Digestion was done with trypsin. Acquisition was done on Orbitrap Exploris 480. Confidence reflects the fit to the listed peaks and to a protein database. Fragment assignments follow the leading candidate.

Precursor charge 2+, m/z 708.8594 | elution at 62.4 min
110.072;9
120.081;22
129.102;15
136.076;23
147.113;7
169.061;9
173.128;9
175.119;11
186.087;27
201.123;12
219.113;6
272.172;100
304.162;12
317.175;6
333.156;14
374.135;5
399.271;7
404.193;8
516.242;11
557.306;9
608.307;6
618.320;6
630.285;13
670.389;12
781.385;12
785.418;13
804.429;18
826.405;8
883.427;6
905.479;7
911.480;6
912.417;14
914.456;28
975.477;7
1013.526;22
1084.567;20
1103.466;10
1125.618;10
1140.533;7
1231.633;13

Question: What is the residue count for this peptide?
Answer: Residues: 13.

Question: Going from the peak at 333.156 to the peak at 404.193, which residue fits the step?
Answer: Observed difference: 71.037. Matching residue: alanine (A). Residue mass: 71.037.

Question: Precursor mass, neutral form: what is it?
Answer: That works out to 1415.704 Da: (m/z − 1.00728) × 2.

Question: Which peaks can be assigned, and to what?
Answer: 175.12 = y1+ +R, 272.17 = y2+ +P, 557.31 = y5+ +GID, 670.39 = y6+ +L, 785.42 = y7+ +D, 914.46 = y8+ +E, 1013.53 = y9+ +V, 1084.57 = y10+ +A, 1231.63 = y11+ +F, 186.09 = b2+ +GQ, 333.16 = b3+ +F, 404.19 = b4+ +A, 169.06 = b2-NH3+, 219.11 = internal FA, 120.08 = Imm-F

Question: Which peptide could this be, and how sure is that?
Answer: GQFAVEDLGIDPR
P(correct): 99%

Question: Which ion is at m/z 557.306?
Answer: The peak at m/z 557.306 belongs to y5+, i.e. the last 5 residues (GIDPR), charge 1+.

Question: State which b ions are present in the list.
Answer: b2, b3 and b4.

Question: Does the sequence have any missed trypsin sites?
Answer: No missed cleavages.